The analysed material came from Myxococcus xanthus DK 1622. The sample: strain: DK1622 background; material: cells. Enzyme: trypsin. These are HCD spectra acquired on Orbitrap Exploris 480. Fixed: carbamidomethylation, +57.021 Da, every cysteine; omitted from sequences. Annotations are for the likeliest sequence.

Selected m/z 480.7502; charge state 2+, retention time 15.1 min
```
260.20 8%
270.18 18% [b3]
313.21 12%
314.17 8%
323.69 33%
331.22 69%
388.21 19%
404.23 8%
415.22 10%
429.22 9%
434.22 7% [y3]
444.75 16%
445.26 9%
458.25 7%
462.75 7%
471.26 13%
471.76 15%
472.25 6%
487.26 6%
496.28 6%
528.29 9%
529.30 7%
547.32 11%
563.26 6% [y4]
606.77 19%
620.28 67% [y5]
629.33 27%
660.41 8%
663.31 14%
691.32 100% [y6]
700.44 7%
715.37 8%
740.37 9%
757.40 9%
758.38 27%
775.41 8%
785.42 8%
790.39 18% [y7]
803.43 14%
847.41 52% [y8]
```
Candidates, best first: {"LGVAGEQMR": "99%"}
PTMs: none; Elemental formula: C39H69N13O13S; Theoretical neutral mass: 959.4859 Da; Mass error: -0.0 ppm; Intensity explained: 38%; Cleavages seen: 6 of 8; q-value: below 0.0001; Protein's organism: Myxococcus xanthus; Measured neutral mass: 959.486 Da